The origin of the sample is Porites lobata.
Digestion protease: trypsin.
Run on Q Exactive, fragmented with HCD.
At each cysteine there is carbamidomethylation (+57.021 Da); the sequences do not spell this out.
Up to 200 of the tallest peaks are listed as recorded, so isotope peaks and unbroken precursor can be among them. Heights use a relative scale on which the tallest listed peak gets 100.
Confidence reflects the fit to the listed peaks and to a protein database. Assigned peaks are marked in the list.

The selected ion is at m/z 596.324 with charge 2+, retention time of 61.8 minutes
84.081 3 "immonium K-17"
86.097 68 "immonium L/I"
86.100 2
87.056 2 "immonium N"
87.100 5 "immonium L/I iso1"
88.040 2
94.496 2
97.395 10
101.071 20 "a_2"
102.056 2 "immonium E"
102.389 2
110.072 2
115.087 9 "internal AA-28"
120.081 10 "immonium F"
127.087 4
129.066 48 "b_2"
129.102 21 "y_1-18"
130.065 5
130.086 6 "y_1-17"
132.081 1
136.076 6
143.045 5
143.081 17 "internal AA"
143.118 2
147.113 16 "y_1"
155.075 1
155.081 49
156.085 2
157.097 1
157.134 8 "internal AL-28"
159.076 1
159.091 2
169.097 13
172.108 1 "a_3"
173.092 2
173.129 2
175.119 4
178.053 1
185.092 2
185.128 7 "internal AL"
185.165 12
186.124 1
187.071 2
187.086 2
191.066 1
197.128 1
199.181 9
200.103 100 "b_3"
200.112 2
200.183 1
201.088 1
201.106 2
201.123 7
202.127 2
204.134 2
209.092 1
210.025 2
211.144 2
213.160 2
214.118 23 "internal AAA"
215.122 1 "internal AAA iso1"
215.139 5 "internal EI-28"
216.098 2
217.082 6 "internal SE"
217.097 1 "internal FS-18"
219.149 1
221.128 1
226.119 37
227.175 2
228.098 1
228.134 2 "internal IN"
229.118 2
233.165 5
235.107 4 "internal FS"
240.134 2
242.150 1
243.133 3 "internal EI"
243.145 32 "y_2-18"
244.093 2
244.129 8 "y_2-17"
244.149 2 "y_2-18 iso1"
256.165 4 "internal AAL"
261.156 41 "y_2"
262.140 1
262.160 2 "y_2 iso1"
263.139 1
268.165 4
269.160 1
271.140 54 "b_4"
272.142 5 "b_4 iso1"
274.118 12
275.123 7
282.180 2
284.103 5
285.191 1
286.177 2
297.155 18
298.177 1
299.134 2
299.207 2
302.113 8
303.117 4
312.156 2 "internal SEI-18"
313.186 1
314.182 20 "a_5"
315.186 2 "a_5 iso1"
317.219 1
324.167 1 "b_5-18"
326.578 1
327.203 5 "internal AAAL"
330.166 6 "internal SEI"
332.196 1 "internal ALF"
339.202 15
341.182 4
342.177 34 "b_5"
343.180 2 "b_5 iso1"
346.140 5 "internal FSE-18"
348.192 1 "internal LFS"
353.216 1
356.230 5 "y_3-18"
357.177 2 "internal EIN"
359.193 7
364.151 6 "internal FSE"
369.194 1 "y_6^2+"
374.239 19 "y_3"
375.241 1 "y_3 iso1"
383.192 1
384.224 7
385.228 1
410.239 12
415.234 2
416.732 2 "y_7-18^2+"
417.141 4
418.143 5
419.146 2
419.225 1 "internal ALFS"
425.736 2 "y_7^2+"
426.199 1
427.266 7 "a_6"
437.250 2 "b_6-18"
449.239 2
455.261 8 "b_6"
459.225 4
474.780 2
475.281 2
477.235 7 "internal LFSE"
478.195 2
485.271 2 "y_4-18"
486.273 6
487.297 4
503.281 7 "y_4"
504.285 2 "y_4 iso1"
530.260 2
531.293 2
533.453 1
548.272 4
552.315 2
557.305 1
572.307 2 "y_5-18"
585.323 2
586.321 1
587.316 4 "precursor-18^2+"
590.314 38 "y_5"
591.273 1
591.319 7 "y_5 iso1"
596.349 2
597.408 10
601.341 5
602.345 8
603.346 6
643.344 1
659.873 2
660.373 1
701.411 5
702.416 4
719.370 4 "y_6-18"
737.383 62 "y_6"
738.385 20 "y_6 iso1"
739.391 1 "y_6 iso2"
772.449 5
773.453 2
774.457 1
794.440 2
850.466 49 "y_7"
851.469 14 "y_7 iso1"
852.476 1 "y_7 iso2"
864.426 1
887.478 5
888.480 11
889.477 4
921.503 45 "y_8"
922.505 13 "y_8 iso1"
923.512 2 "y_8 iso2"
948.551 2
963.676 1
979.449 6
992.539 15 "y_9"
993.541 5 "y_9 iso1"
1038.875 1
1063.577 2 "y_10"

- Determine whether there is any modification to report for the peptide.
  No, there is none to report.

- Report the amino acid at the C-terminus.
  Residue: lysine (K).

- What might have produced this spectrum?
  GAAAALFSEINK, very high, 99%

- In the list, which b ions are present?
  b2, b3, b4, b5 and b6.

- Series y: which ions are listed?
  y1, y2, y3, y4, y5, y6, y7, y8, y9 and y10.